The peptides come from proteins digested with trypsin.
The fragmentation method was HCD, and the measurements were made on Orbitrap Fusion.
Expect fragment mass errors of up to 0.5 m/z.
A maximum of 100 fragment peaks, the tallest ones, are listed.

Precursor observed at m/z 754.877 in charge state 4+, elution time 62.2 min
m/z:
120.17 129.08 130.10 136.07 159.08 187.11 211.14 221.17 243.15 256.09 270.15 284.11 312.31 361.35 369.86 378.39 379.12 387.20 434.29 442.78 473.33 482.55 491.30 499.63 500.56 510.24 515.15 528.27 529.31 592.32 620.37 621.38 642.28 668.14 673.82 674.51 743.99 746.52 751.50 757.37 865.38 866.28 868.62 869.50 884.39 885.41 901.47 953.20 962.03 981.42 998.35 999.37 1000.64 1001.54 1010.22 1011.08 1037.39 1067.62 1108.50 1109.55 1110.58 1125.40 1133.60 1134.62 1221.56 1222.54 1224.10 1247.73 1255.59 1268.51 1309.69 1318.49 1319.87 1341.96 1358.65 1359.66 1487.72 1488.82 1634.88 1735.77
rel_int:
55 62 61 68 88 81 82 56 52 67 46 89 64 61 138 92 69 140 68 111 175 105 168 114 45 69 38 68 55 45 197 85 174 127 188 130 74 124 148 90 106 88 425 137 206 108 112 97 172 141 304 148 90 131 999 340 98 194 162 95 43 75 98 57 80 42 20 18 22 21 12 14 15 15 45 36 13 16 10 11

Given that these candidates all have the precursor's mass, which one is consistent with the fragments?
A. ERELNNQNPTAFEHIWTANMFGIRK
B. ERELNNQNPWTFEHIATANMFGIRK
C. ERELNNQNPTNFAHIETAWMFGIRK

B. Match counts for b and y ions: 16 for A, 24 for B and 15 for C.

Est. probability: 0.99
What each peak is: 120.17 [F immonium], 129.08 [y1-H2O], 159.08 [W immonium], 379.12 [b6++], 387.20 [a3], 442.78 [b7++], 473.33 [y4], 499.63 [b8++], 510.24 [b4-H2O], 528.27 [b4], 620.37 [y5], 621.38 [y5 13C], 642.28 [b5], 673.82 [y17+++], 751.50 [y6], 865.38 [y7], 868.62 [y15++], 884.39 [b7], 885.41 [b7 13C], 981.42 [b8-NH3 or b16-H2O++], 998.35 [b8], 999.37 [b8 13C], 1010.22 [y17++], 1037.39 [y9], 1108.50 [y10], 1109.55 [y10 13C], 1133.60 [b19++], 1221.56 [y11], 1222.54 [y11 13C], 1358.65 [y12], 1359.66 [y12 13C], 1487.72 [y13], 1634.88 [y14], 1735.77 [y15]